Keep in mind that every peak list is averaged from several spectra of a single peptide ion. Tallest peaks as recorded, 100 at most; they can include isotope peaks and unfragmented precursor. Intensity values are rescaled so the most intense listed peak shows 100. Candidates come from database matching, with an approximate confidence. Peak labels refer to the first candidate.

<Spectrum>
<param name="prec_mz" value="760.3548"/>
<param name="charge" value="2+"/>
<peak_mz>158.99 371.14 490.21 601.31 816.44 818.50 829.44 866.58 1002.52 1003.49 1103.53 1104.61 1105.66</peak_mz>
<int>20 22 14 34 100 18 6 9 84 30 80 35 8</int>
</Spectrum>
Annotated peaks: 601.31 is y5; 816.44 is y7 +QS; 1002.52 is y8 +W; 1103.53 is y9 +T; 490.21 is a5; 158.99 is Imm-W; 1003.49 is y8 iso1; 1104.61 is y9 iso1
Best candidate: ETGETWQSIPTDR
Match probability: 90%
Competing matches: none close
Elemental formula: C64H98N18O25
Theoretical neutral mass: 1518.6951 Da
Intensity explained: 86%
Backbone bonds with an ion: 4 of 12
Species: Escherichia coli

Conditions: The biological material was derived from Escherichia coli. Fragmentation technique: HCD. Fragment masses are of low resolution, good to about 0.5 m/z.